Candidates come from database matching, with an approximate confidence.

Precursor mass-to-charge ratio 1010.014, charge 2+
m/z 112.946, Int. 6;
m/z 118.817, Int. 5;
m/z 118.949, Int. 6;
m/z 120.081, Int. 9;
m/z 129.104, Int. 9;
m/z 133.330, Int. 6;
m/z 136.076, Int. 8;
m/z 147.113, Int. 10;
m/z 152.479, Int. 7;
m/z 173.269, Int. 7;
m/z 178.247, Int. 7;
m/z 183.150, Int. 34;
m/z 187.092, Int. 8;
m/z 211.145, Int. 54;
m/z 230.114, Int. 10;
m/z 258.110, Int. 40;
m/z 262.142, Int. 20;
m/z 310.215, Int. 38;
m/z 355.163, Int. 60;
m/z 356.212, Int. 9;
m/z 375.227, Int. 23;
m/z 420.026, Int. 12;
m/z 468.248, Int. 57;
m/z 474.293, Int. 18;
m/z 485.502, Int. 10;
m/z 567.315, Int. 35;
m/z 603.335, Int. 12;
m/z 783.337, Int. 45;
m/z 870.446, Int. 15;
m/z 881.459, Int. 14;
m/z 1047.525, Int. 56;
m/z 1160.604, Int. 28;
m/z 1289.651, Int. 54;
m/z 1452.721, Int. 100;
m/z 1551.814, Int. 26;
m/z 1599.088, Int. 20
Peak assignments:
y1	147.113
y2	262.142
y3	375.227
y4	474.293
y5	603.335
y9	1047.525
y10	1160.604
y11	1289.651
y12	1452.721
y15^2	881.459
b3	258.110
b4	355.163
b5	468.248
b6	567.315
y1-H2O	129.104
a3	230.114
int(PL-CO)	183.150
int(PL)	211.145
int(PLV)	310.215
Imm-Y	136.076
Best hit: [Formyl]-TGAPLVYELTDDLEVIDK (prob. 0.90)
Mods: formylation on the N-terminus | Formula: C90H143N19O33 | Protein match: 2,3-bisphosphoglycerate-dependent phosphoglycerate mutase (gpmA, P65708) | Protein positions: 208-225 | Protein's organism: Staphylococcus aureus | Precursor neutral mass: 2018.013 Da | Residues whose order the peaks leave open: T1-A3, T10-L13

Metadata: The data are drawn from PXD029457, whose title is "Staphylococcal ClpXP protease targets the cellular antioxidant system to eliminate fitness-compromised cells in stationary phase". Source organism: Staphylococcus aureus. The study asks how Staphylococcus aureus maintains population fitness in stationary phase after growth with excess glucose, proposing that acetate-induced protein damage triggers ClpXP-dependent cell death by degrading antioxidant capacity. Proteomes of a clpP mutant and wild type were compared in stationary phase, with three biological replicates per group. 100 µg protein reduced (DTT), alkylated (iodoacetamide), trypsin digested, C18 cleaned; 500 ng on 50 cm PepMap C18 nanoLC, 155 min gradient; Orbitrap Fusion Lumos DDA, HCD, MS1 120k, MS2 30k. Protease for the digest: trypsin. Mass spectrometer: Orbitrap Fusion Lumos.